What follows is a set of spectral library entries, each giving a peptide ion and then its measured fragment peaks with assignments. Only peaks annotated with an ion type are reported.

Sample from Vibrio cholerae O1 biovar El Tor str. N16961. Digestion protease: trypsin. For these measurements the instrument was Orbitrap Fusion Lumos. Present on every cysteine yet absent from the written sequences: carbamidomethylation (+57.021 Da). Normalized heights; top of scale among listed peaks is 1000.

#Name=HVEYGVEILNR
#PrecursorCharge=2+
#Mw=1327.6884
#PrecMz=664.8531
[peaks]
    110.072=411 <imm. H>
    136.076=147 <imm. Y>
    175.119=108 <y1>
    209.140=631 <a2>
    237.136=452 <b2>
    348.167=201 <b3-H2O>
    366.178=84 <b3>
    515.332=64 <y4>
    800.464=191 <y7>
    963.528=296 <y8>
    1074.568=80 <y9-H2O>
    1075.553=68 <y9-NH3>
    1092.570=1000 <y9>
    1191.637=327 <y10>
//
Chance of being right: 99%

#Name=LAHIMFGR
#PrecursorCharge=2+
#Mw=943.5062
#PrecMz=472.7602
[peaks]
    110.072=511 <imm. H>
    112.087=43 <imm. R-NH3>
    120.081=163 <imm. F>
    157.134=165 <a2>
    158.093=73 <y1-NH3>
    175.119=285 <y1>
    185.129=93 <b2>
    209.104=162 <internal AH>
    223.156=279 <internal HI-CO>
    251.151=178 <internal HI>
    304.179=88 <b3-H2O>
    322.188=508 <b3>
    362.183=80 <y3-NH3>
    379.209=132 <y3>
    380.700=882 <y6^2>
    416.219=191 <y7^2>
    435.273=55 <b4>
    510.250=940 <y4>
    623.334=1000 <y5>
    760.392=224 <y6>
    831.430=60 <y7>
//
Chance of being right: 99%

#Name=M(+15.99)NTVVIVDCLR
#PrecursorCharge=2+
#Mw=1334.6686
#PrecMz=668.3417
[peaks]
    173.129=36 <internal TV-CO>
    175.119=122 <y1>
    183.113=60 <internal TV-H2O>
    198.088=84 <b2-CH4SO>
    199.145=46 <internal VV>
    201.123=84 <internal TV>
    245.059=90 <b2-NH3>
    262.086=432 <b2>
    299.137=48 <b3-CH4SO>
    345.124=241 <b3-H2O>
    363.132=206 <b3>
    434.208=35 <a4>
    444.191=122 <b4-H2O>
    448.233=195 <y3>
    462.200=73 <b4>
    561.274=36 <b5>
    563.260=143 <y4>
    662.329=300 <y5>
    775.413=616 <y6>
    874.482=1000 <y7>
    973.551=479 <y8>
    1056.594=90 <y9-H2O>
    1074.600=247 <y9>
    1188.639=58 <y10>
//
Chance of being right: 99%

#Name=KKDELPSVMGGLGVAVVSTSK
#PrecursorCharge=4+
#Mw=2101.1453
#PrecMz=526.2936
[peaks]
    104.053=52 <imm. M>
    129.103=219 <b2^2>
    143.118=249 <internal GL-CO>
    147.113=99 <y1>
    157.097=57 <internal GV>
    167.082=47 <internal PS-H2O>
    171.113=163 <internal GL>
    171.149=68 <internal VV-CO>
    185.092=73 <internal PS>
    187.108=45 <internal SV>
    199.145=48 <internal VV>
    216.134=44 <y2-H2O>
    228.135=62 <internal GGL>
    234.145=158 <y2>
    246.092=54 <internal MGG>
    266.151=73 <internal PSV-H2O>
    284.162=84 <internal PSV>
    310.685=44 <y6^2>
    335.193=167 <y3>
    404.216=47 <y4-H2O>
    422.225=573 <y4>
    503.285=75 <y5-H2O>
    521.294=1000 <y5>
    571.798=285 <b11^2>
    614.348=264 <b5>
    620.363=597 <y6>
    628.341=88 <b12^2>
    647.846=98 <b13-H2O^2>
    656.851=600 <b13^2>
    691.400=834 <y7>
    706.386=213 <b14^2>
    741.904=151 <b15^2>
    790.471=48 <y8>
    847.493=118 <y9>
    897.507=83 <b8>
    898.507=91 <b8 iso1>
    1142.589=91 <b11>
    1312.700=70 <b13>
//
Chance of being right: 99%